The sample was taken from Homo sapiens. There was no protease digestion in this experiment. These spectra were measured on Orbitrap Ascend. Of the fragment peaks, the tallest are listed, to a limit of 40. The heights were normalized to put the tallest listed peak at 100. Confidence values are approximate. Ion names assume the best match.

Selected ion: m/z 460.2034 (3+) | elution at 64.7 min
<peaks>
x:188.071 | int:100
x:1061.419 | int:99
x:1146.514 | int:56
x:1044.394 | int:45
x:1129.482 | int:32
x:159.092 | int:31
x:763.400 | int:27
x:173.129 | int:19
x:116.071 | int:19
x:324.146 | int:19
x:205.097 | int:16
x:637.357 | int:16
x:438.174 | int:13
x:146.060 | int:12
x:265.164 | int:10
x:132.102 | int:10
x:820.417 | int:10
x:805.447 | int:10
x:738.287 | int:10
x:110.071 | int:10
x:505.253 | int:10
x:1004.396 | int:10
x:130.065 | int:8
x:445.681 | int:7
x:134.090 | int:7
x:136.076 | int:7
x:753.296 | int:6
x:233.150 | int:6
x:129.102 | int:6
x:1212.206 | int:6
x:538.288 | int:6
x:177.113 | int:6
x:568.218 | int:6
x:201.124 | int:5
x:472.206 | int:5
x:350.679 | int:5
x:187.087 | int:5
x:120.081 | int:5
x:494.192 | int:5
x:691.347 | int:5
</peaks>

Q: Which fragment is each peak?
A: [(1061.42, "b9"), (1044.39, "b9-NH3"), (159.09, "imm(W)"), (324.15, "b2"), (205.10, "y1"), (110.07, "imm(H)"), (1004.40, "b8"), (445.68, "b7++"), (753.30, "b6"), (568.22, "b4"), (187.09, "y1-H2O"), (494.19, "b8-NH3++")]

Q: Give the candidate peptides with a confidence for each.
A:
#1 WHDEQGHNGLW: 99%

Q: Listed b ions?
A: b2, b4, b6, b7, b8 and b9.

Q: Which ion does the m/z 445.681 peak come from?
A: The peak at m/z 445.681 belongs to b7++, i.e. the first 7 residues (WHDEQGH), charge 2+.